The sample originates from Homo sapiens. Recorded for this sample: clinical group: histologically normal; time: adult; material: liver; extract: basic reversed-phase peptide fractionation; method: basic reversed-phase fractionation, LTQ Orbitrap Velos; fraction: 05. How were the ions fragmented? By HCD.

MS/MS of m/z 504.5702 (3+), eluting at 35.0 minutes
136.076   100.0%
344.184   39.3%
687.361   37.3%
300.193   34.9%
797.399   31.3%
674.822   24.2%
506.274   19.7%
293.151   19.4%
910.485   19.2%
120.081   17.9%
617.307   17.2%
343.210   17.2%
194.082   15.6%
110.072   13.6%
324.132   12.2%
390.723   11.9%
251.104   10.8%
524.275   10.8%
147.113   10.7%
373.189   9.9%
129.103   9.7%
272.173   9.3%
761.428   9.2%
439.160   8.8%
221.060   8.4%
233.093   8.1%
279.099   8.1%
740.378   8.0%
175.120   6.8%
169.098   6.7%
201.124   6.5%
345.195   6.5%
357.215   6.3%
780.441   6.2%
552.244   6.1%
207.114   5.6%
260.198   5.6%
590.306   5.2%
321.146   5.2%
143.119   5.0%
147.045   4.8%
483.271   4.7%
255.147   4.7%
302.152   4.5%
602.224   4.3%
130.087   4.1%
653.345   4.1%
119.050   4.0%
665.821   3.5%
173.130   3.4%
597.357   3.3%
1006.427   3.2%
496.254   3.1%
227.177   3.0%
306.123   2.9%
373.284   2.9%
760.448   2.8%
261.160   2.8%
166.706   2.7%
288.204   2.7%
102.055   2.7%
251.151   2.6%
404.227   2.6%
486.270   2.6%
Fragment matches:
- 175.120: y1 +R
- 272.173: y2 +P
- 343.210: y3 +A
- 506.274: y4 +Y
- 653.345: y5 +F
- 740.378: y6 +S
- 797.399: y7 +G
- 910.485: y8 +L
- 524.275: y9^2+ +H
- 617.307: y11^2+ +GE
- 674.822: y12^2+ +D
- 279.099: b2 +YD
- 602.224: b5 +GEH
- 1006.427: b9
- 255.147: y2-17
- 665.821: y12-18^2+
- 251.104: a2
- 169.098: AP internal
- 251.151: HL internal
- 306.123: GEH-18 internal
- 324.132: GEH internal
- 439.160: DGEH internal
- 102.055: immonium E
- 110.072: immonium H
- 120.081: immonium F
- 136.076: immonium Y
Likeliest peptide: YDGEHLGSFYAPR
Reliability: secure
Could also be: none
Elemental formula: C69H94N18O21
Precursor error: +3.1 ppm
Bonds covered: 11 of 12
From protein: Thiosulfate sulfurtransferase (TST, Q16762)
Position in protein: 99-111
Taxon: Homo sapiens
Precursor neutral mass: 1510.689 Da
Order not shown by the fragments: G3-E4